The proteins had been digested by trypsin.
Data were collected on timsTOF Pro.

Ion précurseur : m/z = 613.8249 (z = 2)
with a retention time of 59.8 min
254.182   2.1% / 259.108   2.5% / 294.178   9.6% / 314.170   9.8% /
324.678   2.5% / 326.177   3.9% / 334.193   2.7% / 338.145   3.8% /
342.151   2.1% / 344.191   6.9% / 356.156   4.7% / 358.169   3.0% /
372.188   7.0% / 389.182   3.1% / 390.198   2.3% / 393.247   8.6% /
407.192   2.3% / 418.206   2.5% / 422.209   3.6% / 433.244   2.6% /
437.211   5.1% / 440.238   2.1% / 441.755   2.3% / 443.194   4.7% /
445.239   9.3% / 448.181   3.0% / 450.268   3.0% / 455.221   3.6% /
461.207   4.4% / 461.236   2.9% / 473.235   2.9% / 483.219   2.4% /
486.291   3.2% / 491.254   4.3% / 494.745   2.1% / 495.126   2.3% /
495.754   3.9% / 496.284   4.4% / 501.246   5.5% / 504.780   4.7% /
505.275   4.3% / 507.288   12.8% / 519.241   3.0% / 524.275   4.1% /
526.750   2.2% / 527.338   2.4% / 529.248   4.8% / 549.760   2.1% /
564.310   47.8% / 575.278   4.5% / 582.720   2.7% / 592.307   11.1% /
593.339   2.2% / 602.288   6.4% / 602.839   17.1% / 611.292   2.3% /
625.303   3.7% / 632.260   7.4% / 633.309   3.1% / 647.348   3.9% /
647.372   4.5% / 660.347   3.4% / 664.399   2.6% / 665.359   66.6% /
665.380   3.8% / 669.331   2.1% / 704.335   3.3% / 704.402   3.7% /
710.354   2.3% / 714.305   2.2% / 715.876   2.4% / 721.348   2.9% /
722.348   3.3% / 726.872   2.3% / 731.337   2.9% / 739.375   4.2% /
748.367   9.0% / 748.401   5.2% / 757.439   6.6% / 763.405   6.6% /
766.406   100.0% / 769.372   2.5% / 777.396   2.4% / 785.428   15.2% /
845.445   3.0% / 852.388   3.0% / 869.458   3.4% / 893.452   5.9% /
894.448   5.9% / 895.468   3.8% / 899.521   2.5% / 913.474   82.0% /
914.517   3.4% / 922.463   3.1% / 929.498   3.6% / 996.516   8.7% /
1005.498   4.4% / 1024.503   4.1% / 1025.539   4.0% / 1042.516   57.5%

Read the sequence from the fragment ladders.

For the precursor at m/z 613.8249 in charge state 2+, the neutral mass is 1225.635 Da.

y ions read from the C-terminal end; the starting point is water plus a proton (19.018):
y2 294.178: +275.160 = possibly F + K
y3 393.247: +99.069 = V
y4 450.268: +57.021 = G
y5 507.288: +57.020 = G
y6 564.310: +57.022 = G
y7 665.359: +101.049 = T
y8 766.406: +101.047 = T
y9 913.474: +147.068 = F
y10 1042.516: +129.042 = E
Intact peptide (MH+) less the final y ion: 184.13 = possibly A + L/I

From the N-terminus, the b series, with one proton (1.007) as its origin:
b? 314.170: +313.163 = residues not identified by this step
b? 461.236: +147.066 = F

Result: [184.13 Da]EFTTGGGV[275.160 Da], incomplete where a mass is shown.

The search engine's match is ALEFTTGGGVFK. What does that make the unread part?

184.13 = AL (calculated 184.121)
275.160 = FK (calculated 275.163)
Calculated mass 1225.634 Da; observed 1225.635 Da.

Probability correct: 0.99
Peak labels: 294.18 is y2, 314.17 is b3, 372.19 is int(LEF-H2O), 390.20 is int(LEF), 393.25 is y3, 407.19 is int(FTTG), 433.24 is y4-NH3, 450.27 is y4, 461.24 is b4, 507.29 is y5, 564.31 is y6, 647.35 is y7-H2O, 665.36 is y7, 748.40 is y8-H2O, 766.41 is y8, 895.47 is y9-H2O, 913.47 is y9, 1024.50 is y10-H2O, 1042.52 is y10